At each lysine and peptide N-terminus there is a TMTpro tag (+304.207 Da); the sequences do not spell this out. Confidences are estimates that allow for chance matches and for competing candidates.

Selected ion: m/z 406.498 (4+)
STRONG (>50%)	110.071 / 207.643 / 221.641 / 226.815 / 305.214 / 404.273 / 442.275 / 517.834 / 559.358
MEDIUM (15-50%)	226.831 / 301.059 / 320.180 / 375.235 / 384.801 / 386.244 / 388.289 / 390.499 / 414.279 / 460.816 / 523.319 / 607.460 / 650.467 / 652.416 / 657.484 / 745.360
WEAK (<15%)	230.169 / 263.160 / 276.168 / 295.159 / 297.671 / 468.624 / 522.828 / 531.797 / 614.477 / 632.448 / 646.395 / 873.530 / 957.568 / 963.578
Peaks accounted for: y2 (276.168); y3 (375.235); y4(2+) (404.273); y5(2+) (460.816); y6(2+) (517.834); b1 (442.275); b1(2+) (221.641); b2(2+) (295.159); a1 (414.279); precursor-64(4+) (390.499); immonium H (110.071); whole tag (305.214)
Interpretation: HM[Oxidation]NIKVTR (confidence 0.99)
PTMs: oxidation on M2; Formula: C58[13C]14H125N17[15N]4O18S; Theoretical neutral mass: 1621.9583 Da; Intensity explained: 44%; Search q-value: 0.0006

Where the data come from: The proteins had been digested by trypsin. Tandem mass spectra were obtained on Orbitrap Fusion Lumos.